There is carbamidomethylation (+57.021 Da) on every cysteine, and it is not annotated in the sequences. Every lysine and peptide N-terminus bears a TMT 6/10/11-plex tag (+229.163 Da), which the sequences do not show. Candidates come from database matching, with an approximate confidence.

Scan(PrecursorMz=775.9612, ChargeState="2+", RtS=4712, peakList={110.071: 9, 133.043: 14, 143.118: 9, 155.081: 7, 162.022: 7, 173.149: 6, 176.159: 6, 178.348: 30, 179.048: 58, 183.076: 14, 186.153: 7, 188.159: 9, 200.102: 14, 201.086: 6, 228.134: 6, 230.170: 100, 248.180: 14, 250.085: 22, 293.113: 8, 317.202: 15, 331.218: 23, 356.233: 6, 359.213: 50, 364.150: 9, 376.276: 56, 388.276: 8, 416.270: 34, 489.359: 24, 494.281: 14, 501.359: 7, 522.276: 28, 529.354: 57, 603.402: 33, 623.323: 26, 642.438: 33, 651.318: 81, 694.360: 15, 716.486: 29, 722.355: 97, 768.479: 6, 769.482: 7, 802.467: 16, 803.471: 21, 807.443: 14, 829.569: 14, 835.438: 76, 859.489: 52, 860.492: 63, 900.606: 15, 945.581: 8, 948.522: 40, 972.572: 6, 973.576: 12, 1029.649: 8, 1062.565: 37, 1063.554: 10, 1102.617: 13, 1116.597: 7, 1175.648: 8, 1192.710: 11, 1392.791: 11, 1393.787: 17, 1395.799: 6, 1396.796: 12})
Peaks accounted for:
376.28 y1
489.36 y2
603.40 y3
716.49 y4
829.57 y5
900.61 y6
1029.65 y7
1192.71 y8
359.21 b1
522.28 b2
651.32 b3
722.36 b4
835.44 b5
948.52 b6
1062.57 b7
1175.65 b8
331.22 a1
494.28 a2
623.32 a3
694.36 a4
807.44 a5
183.08 internal EA-H2O
201.09 internal EA
228.13 internal LN
293.11 internal YE
364.15 internal YEA
230.17 cleaved tag
Sequence: EYEALLNIK - confident, 99%
PTMs: only the fixed ones
Formula: C66[13C]8H121N13[15N]2O20
Calculated monoisotopic mass: 1549.9121 Da
Precursor mass error: -2.8 ppm
Bond coverage: 8 of 8
Neutral mass: 1549.908 Da
Cleavage: one end was not made by the enzyme

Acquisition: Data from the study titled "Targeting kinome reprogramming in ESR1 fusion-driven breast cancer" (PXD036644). Organisms in this study: Homo sapiens and Mus musculus. Conditions of this sample: material: patient-derived xenograft tumor; clinical group: ER-positive breast cancer; fraction: 05. The protein sample was treated with trypsin for digestion. Instrument used: LTQ Orbitrap. Fragmentation used: HCD.